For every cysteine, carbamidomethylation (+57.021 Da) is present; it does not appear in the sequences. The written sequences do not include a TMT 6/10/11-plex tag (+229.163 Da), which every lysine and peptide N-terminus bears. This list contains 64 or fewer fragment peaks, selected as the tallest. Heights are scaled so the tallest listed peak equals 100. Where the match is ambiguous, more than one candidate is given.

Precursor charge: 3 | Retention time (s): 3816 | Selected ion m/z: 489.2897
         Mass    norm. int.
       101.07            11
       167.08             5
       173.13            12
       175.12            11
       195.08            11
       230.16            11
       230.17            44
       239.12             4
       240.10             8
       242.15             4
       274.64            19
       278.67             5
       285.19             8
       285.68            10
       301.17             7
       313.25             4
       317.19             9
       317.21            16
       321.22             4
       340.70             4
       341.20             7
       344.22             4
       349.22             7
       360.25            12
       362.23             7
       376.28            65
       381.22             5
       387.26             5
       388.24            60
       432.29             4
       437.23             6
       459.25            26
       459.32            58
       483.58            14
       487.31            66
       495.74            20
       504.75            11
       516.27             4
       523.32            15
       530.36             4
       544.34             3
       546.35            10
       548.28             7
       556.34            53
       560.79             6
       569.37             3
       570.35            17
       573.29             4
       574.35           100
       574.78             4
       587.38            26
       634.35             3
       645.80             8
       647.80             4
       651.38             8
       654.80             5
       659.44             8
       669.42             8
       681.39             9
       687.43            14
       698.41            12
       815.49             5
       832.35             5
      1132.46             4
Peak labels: 376.28: y1 +K, 523.32: y2 +M(+15.99), 651.38: y3 +Q, 317.21: b1 +S, 388.24: b2 +A, 487.31: b3 +V, 574.35: b4 +S, 687.43: b5 +L, 815.49: b6 +Q, 587.38: y3-CH4SO, 634.35: y3-NH3, 556.34: b4-H2O, 669.42: b5-H2O, 360.25: a2, 459.32: a3, 546.35: a4, 659.44: a5, 242.15: int(LQ), 101.07: Q immonium, 230.17: whole tag
Assignment: SAVSLQQM(+15.99)K
Reliability: 99%
Other possibilities: none in contention
Modifications: oxidation on M8 | Molecular formula: C57[13C]8H114N14[15N]2O19S | Calculated monoisotopic mass: 1464.8376 Da | Mass error: +6.6 ppm | Bond coverage: 8 of 8 | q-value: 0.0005 | Source protein: Septum site-determining protein MinD (Dhaf_4346, B8FUT1) | Position in protein: 95-103 | Protein's organism: Desulfitobacterium hafniense | Order taken from the database: none

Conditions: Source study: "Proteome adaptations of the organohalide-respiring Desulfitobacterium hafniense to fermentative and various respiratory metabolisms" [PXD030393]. Source organism: Desulfitobacterium hafniense DCB-2. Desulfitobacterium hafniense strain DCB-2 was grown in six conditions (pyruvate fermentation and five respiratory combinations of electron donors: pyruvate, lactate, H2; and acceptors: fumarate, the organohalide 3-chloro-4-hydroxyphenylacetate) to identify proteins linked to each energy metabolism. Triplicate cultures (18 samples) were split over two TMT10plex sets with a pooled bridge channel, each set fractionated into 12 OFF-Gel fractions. Sample details: strain: DCB-2; material: cells; extract: OFF-Gel peptide fraction; fraction: 12. Digestion of the proteins employed trypsin. Spectra from Orbitrap Fusion Lumos, fragmentation method HCD.